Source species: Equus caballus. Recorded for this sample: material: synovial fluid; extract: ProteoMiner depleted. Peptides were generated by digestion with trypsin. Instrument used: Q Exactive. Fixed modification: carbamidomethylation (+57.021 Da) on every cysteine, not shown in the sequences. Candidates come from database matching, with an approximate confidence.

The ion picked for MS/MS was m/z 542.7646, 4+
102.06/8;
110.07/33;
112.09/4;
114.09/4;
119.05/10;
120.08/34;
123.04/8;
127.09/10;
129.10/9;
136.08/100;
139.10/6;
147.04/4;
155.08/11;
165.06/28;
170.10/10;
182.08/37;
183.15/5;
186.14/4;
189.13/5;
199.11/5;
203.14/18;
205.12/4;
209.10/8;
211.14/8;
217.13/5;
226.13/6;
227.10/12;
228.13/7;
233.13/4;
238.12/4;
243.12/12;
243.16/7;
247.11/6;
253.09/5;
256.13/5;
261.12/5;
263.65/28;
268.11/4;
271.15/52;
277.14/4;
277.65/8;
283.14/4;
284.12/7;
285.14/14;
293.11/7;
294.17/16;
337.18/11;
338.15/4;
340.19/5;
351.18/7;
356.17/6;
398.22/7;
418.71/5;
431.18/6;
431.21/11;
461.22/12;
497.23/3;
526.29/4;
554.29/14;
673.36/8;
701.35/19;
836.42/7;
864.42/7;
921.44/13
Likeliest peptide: RHPYFYGPELLFHAEEY
P(correct): 85%
Modified residues: none | Molecular formula: C105H138N24O27 | Precursor mass error: +6.0 ppm | Protein: Albumin (ALB, P35747) | Position in protein: 168-184 | Measured neutral mass: 2167.029 Da | Cleavage: one end was not made by the enzyme | Residues the ladder does not order: R1-H2, P3-Y4, P8-E16
Annotated peaks: 182.08 is y1, 294.17 is b2, 554.29 is b4, 277.65 is b4^2+, 701.35 is b5, 351.18 is b5^2+, 864.42 is b6, 921.44 is b7, 461.22 is b7^2+, 293.11 is y2-H2O, 277.14 is b2-NH3, 526.29 is a4, 673.36 is a5, 836.42 is a6, 127.09 is int(GP-CO), 155.08 is int(GP), 199.11 is int(PE-CO), 209.10 is int(HA), 227.10 is int(PE), 233.13 is int(PY-CO), 261.12 is int(PY), 284.12 is int(GPE), 285.14 is int(FH), 338.15 is int(HAE), 340.19 is int(PEL), 356.17 is int(FHA), 398.22 is int(LFH), 102.06 is immonium E, 110.07 is immonium H, 112.09 is immonium R-NH3, 120.08 is immonium F, 136.08 is immonium Y